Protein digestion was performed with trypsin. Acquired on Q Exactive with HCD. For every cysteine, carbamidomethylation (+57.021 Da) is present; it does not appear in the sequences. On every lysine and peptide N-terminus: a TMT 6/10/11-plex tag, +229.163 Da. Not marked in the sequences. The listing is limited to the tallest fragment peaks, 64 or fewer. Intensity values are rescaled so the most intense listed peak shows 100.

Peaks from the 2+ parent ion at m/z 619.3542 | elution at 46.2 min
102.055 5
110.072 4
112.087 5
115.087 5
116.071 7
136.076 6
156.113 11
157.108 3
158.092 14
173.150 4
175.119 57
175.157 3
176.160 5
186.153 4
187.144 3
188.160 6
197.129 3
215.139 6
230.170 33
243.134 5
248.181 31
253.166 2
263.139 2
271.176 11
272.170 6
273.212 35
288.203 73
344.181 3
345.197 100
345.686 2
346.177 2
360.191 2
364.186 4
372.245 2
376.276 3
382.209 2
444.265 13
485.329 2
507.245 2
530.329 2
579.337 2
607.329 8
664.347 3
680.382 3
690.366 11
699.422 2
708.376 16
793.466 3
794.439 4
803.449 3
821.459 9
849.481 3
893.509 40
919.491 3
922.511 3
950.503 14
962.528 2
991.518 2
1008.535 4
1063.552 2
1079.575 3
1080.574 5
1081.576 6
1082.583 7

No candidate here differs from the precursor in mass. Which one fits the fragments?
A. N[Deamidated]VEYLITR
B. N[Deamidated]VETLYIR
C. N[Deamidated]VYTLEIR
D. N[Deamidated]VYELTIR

C, sequence N[Deamidated]VYTLEIR. Matches (b and y ions) = 6 for A, 7 for B, 11 for C and 8 for D.

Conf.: 99%
What each peak is: 102.055: Imm-E, 112.087: Imm-R-NH3, 136.076: Imm-Y, 157.108: y1-H2O, 158.092: y1-NH3, 175.119: y1, 187.144: TL-CO internal, 197.129: TL-H2O internal, 215.139: TL internal, 230.170: whole tag, 243.134: LE internal, 263.139: VY internal, 271.176: y2-NH3, 288.203: y2, 344.181: TLE internal, 345.197: b1, 346.177: VYT-H2O internal, 364.186: VYT internal, 444.265: b2, 507.245: YTLE internal, 530.329: y4, 579.337: a3, 607.329: b3, 680.382: a4, 690.366: b4-H2O, 708.376: b4, 793.466: a5, 794.439: y6, 803.449: b5-H2O, 821.459: b5, 893.509: y7, 922.511: a6, 950.503: b6